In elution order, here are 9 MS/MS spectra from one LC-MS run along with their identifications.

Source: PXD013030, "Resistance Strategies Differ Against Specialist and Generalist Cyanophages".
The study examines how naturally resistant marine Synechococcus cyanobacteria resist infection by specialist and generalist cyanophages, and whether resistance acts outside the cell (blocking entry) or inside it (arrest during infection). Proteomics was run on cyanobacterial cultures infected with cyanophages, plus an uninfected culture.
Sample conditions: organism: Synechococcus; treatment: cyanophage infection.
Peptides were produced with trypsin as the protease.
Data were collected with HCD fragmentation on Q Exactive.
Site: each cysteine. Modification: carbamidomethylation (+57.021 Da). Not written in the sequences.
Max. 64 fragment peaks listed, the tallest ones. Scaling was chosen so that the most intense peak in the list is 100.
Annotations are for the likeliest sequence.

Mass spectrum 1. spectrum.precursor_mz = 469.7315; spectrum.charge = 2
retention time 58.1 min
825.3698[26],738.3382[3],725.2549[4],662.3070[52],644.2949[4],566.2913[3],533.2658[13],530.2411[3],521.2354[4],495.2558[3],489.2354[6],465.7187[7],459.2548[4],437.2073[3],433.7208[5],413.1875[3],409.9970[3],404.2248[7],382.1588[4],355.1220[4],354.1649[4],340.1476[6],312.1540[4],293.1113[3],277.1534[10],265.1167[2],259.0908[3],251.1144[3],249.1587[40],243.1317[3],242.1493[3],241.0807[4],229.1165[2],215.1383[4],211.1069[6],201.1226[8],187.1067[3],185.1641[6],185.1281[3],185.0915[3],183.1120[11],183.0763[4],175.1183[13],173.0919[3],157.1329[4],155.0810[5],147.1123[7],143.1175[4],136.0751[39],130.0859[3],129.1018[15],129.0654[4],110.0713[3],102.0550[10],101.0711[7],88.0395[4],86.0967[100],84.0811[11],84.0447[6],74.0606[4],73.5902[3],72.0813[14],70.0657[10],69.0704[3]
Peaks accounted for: imm T = 74.0606, imm E-H2O = 84.0447, imm L/I = 86.0967, imm Q = 101.0711, imm E = 102.0550, imm Y = 136.0751, y1 = 175.1183, EE-H2O internal = 241.0807, a2 = 249.1587, EE internal = 259.0908, YE-CO internal = 265.1167, b2 = 277.1534, YE internal = 293.1113, y3 = 404.2248, y6²⁺ = 413.1875, y4 = 533.2658, y5-H2O = 644.2949, y5 = 662.3070, y6 = 825.3698
Assignment: IYEETQR
Confidence: 99%

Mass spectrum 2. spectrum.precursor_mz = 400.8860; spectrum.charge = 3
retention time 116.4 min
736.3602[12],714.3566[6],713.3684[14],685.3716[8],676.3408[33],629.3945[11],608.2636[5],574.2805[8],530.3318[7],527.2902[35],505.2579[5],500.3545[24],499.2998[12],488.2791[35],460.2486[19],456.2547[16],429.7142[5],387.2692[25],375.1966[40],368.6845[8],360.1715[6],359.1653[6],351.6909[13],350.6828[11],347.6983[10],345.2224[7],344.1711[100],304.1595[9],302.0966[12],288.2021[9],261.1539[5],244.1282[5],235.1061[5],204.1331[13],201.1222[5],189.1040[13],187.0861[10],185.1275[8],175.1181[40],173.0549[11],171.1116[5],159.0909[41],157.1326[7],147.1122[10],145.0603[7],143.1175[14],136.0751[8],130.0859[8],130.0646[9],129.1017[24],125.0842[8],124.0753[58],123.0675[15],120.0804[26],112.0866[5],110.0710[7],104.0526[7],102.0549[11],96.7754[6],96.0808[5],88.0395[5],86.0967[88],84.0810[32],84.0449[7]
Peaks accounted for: imm E-H2O = 84.0449, imm L/I = 86.0967, imm E = 102.0549, imm R-NH3 = 112.0866, b2-NH3²⁺ = 120.0804, imm W = 159.0909, y1 = 175.1181, y2 = 304.1595, y3 = 375.1966, b4 = 456.2547, y4 = 488.2791, b9-NH3²⁺ = 505.2579, b5 = 527.2902, a6 = 685.3716, b6 = 713.3684
Assignment: RVAEAWLAER
Confidence: 99%

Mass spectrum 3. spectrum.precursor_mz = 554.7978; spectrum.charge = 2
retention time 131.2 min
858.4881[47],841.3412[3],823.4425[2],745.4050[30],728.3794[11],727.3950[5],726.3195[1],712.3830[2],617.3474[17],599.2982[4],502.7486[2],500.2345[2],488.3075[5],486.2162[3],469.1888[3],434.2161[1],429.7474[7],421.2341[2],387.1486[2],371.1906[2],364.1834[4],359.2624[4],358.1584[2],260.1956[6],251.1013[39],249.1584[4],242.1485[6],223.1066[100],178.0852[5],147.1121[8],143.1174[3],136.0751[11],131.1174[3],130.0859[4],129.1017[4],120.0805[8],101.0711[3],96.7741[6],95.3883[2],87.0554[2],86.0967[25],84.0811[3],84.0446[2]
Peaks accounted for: imm E-H2O = 84.0446, imm K-NH3 = 84.0811, imm L/I = 86.0967, imm Q = 101.0711, y1-H2O = 129.1017, y1-NH3 = 130.0859, imm Y = 136.0751, y1 = 147.1121, a2 = 223.1066, LQ internal = 242.1485, b2 = 251.1013, y2 = 260.1956, EEV internal = 358.1584, y3 = 359.2624, b3 = 364.1834, LQE internal = 371.1906, QEE internal = 387.1486, y7-NH3²⁺ = 421.2341, y7²⁺ = 429.7474, QEEV internal = 486.2162, y4 = 488.3075, LQEE internal = 500.2345, y5 = 617.3474, y6-H2O = 727.3950, y6-NH3 = 728.3794, y6 = 745.4050, y7 = 858.4881
Assignment: SYLQEEVLK
Confidence: 99%

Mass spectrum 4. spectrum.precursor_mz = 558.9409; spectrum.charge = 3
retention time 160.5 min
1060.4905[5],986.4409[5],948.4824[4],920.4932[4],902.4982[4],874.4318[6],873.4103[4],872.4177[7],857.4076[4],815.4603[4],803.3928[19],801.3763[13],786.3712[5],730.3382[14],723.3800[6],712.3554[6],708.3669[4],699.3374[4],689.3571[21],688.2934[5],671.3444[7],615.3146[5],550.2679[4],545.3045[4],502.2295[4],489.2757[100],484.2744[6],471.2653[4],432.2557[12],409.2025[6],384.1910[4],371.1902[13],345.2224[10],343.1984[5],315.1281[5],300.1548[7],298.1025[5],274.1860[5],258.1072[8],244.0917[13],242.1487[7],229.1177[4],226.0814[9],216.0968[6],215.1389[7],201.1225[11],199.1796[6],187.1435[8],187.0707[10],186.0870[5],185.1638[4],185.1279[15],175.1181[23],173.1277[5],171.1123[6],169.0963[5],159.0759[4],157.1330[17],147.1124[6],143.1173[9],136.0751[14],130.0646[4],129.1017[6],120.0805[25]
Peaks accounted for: AV-CO internal = 143.1173, a2 = 157.1330, SA internal = 159.0759, AV internal = 171.1123, y1 = 175.1181, b2 = 185.1279, AN internal = 186.0870, GE internal = 187.0707, AGS internal = 216.0968, NE-H2O internal = 226.0814, b3 = 242.1487, NE internal = 244.0917, AGE internal = 258.1072, y2 = 274.1860, GEL internal = 300.1548, ANE internal = 315.1281, a4 = 343.1984, y3 = 345.2224, b4 = 371.1902, y4 = 432.2557, y5-H2O = 471.2653, b5 = 484.2744, y5 = 489.2757, b6 = 615.3146, y7-H2O = 671.3444, y7 = 689.3571, b7 = 730.3382, y8-NH3 = 786.3712, b8 = 801.3763, y8 = 803.3928, y9-NH3 = 857.4076, b9 = 872.4177, y9 = 874.4318, y11 = 1060.4905
Assignment: LAGELMDAANEAGSAVR
Confidence: 99%

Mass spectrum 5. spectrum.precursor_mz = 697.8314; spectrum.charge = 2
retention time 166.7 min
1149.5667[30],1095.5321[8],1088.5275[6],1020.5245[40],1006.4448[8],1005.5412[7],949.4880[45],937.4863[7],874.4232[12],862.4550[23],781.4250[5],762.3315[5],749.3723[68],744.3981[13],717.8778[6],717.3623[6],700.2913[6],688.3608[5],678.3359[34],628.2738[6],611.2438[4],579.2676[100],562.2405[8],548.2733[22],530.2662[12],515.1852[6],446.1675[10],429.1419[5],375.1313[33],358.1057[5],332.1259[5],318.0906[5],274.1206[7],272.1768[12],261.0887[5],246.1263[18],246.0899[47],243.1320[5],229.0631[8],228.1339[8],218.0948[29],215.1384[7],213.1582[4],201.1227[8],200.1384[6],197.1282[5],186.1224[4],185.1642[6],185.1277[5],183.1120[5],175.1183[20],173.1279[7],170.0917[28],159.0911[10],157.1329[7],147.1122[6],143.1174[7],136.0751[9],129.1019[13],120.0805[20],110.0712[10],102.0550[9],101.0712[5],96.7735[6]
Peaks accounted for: imm E = 102.0550, imm F = 120.0805, LA-CO internal = 157.1329, SL-CO internal = 173.1279, y1 = 175.1183, SL-H2O internal = 183.1120, LA internal = 185.1277, VP internal = 197.1282, SL internal = 201.1227, a2 = 218.0948, b2-NH3 = 229.0631, b2 = 246.0899, ME internal = 261.0887, MEA internal = 332.1259, b3-NH3 = 358.1057, b3 = 375.1313, b4-NH3 = 429.1419, b4 = 446.1675, b5-H2O = 515.1852, y4-NH3 = 562.2405, y4 = 579.2676, b6-H2O = 628.2738, y5 = 678.3359, b7-NH3 = 700.2913, y6 = 749.3723, y7 = 862.4550, y8 = 949.4880, y9 = 1020.5245, y10 = 1149.5667
Assignment: NMEASLAVPCFR
Confidence: 99%

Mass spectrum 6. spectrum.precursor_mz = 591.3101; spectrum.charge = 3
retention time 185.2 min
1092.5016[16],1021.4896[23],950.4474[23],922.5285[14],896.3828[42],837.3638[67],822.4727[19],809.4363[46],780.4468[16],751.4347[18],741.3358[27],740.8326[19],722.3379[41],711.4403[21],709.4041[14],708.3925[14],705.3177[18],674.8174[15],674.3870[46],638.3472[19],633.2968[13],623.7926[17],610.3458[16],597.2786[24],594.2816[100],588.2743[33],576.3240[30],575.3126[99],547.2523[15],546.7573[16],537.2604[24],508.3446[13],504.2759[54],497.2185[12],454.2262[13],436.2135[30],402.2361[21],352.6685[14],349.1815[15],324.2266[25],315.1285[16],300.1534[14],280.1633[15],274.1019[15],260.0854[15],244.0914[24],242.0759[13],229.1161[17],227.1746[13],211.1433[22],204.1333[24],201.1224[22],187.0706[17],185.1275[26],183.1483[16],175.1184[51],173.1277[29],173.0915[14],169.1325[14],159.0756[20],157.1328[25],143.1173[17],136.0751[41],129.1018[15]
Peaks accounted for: a2 = 159.0756, y1 = 175.1184, b2 = 187.0706, ALD internal = 300.1534, b3 = 315.1285, PLL internal = 324.2266, y3 = 349.1815, y7-H2O²⁺ = 352.6685, y4 = 436.2135, DQPL internal = 454.2262, PLLLA internal = 508.3446, y5 = 537.2604, y6 = 594.2816, b6 = 638.3472, y7-NH3 = 705.3177, y7 = 722.3379, b7 = 751.4347, b8 = 822.4727, y8 = 837.3638, y9 = 950.4474, y10 = 1021.4896
Assignment: ADQPLLLALDQGTSSSR
Confidence: 99%

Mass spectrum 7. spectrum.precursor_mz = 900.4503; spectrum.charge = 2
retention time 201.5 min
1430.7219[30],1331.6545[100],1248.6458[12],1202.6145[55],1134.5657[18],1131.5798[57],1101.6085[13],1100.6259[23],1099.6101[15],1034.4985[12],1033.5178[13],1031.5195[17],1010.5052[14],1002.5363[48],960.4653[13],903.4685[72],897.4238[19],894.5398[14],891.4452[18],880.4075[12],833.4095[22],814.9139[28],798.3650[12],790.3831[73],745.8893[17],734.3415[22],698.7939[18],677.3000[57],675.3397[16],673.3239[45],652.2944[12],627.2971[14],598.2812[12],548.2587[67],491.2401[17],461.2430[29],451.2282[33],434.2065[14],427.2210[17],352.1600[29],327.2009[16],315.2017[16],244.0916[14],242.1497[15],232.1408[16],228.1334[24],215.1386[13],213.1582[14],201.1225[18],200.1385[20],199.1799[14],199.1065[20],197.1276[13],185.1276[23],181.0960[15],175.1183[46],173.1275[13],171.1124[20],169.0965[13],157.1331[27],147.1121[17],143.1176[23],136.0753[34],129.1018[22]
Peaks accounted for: PT-CO internal = 171.1124, TV-CO internal = 173.1275, y1 = 175.1183, PT-H2O internal = 181.0960, PT internal = 199.1065, TV internal = 201.1225, VL internal = 213.1582, y2 = 232.1408, EGG internal = 244.0916, b4-H2O = 352.1600, b5-H2O = 451.2282, y5 = 491.2401, y6 = 548.2587, b6 = 598.2812, PTVEAE internal = 627.2971, b7-NH3 = 652.2944, y7 = 677.3000, y8 = 790.3831, b8 = 798.3650, y16²⁺ = 814.9139, b9-NH3 = 880.4075, precursor-H2O²⁺ = 891.4452, b9 = 897.4238, y9 = 903.4685, y10 = 1002.5363, b10 = 1010.5052, y11 = 1131.5798, y12 = 1202.6145, y13 = 1331.6545, y14 = 1430.7219
Assignment: GNPTVEAEVLLEGGAMGR
Confidence: 99%

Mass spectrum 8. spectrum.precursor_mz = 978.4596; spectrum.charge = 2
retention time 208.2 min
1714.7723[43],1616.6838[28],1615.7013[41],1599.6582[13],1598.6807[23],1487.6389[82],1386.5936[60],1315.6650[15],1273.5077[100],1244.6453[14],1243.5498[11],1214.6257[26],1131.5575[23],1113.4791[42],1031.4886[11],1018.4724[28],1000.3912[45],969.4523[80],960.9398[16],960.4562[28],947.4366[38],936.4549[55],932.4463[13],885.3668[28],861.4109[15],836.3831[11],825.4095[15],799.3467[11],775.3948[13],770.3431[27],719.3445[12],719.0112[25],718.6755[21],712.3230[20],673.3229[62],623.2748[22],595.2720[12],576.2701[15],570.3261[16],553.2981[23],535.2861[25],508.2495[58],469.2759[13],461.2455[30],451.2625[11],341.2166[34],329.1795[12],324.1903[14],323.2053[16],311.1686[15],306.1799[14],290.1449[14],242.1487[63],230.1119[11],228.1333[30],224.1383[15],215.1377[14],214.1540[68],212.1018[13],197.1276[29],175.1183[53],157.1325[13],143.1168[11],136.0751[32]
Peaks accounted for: y1 = 175.1183, TL-H2O internal = 197.1276, QT-H2O internal = 212.1018, a2 = 214.1540, TL internal = 215.1377, b2-H2O = 224.1383, VQ internal = 228.1333, QT internal = 230.1119, b2 = 242.1487, VQT-H2O internal = 311.1686, b3-H2O = 323.2053, b3-NH3 = 324.1903, VQT internal = 329.1795, b3 = 341.2166, b4-H2O = 451.2625, b4 = 469.2759, y4 = 508.2495, b5-NH3 = 553.2981, b5 = 570.3261, y5 = 623.2748, y6 = 770.3431, y13-H2O²⁺ = 799.3467, y7 = 885.3668, precursor-H2O²⁺ = 969.4523, y8 = 1000.3912, y9 = 1113.4791, y10 = 1273.5077, y11 = 1386.5936, y12 = 1487.6389, y13-NH3 = 1598.6807, y13 = 1615.7013, y14 = 1714.7723
Assignment: QIVQTLCLDDFDGFER
Confidence: 99%

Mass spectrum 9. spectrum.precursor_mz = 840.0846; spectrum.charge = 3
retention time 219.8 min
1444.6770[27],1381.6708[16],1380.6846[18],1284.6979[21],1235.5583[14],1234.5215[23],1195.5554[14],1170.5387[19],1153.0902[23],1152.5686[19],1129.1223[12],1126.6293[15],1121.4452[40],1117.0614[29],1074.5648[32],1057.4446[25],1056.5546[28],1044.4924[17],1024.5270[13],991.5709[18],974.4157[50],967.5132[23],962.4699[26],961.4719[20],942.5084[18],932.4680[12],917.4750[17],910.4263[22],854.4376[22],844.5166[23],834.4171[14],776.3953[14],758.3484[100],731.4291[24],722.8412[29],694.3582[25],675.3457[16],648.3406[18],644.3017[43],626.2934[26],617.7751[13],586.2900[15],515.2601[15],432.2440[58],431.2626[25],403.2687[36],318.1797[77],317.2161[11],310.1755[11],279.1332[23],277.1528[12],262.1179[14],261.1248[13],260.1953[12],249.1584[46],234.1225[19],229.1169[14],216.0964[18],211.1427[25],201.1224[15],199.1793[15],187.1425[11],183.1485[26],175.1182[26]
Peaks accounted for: y2 = 310.1755, b3 = 318.1797, a4 = 403.2687, b4 = 431.2626, y10²⁺ = 617.7751, PITCAT internal = 644.3017, y12²⁺ = 722.8412, y6 = 758.3484, y8-CH4SO = 910.4263, y8 = 974.4157, y18²⁺ = 1044.4924, b10-H2O = 1056.5546, b10 = 1074.5648, y9 = 1121.4452, y10-CH4SO = 1170.5387, b12 = 1284.6979, y12-CH4SO = 1380.6846, y12 = 1444.6770
Assignment: IGFIPITCATPIIM[Oxidation]SEPM[Oxidation]GFYK
Confidence: 90%